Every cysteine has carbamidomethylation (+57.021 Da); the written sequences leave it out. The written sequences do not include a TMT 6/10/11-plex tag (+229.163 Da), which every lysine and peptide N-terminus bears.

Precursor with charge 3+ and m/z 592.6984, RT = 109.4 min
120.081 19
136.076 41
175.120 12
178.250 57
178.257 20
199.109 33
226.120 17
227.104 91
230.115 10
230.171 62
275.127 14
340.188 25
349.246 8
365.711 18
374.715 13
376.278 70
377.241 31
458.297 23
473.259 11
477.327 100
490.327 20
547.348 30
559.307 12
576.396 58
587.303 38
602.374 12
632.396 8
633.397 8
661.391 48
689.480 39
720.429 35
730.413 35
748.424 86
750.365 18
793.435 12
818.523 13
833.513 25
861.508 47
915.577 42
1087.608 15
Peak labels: 376.28 [y1 +K], 477.33 [y2 +T], 576.40 [y3 +V], 689.48 [y4 +L], 818.52 [y5 +E], 915.58 [y6 +P], 377.24 [b1 +F], 490.33 [b2 +I], 547.35 [b3 +G], 661.39 [b4 +N], 748.42 [b5 +S], 861.51 [b6 +L], 1087.61 [b8 +PE], 730.41 [b5-H2O], 349.25 [a1], 633.40 [a4], 720.43 [a5], 833.51 [a6], 199.11 [int(PE-CO)], 227.10 [int(PE)], 340.19 [int(LPE)], 120.08 [imm. F], 230.17 [cleaved tag]
Proposed peptide: FIGNSLPELVTK
How sure: 99%
PTMs: only the fixed ones
Formula: C77[13C]8H140N16[15N]2O22
Explained intensity: 74%
Protein: Uncharacterized protein (Dhaf_1376, B8G2B4)
Location: 98-109
Taxon: Desulfitobacterium hafniense
Precursor neutral mass: 1775.073 Da
Order taken from the database: none

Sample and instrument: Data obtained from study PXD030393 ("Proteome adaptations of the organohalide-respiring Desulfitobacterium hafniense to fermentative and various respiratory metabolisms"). The sample was taken from Desulfitobacterium hafniense DCB-2. Experimental condition: strain: DCB-2; material: cells; extract: OFF-Gel peptide fraction; fraction: 07. The protein sample was treated with trypsin for digestion. Spectra were acquired by HCD fragmentation; the instrument was Orbitrap Fusion Lumos.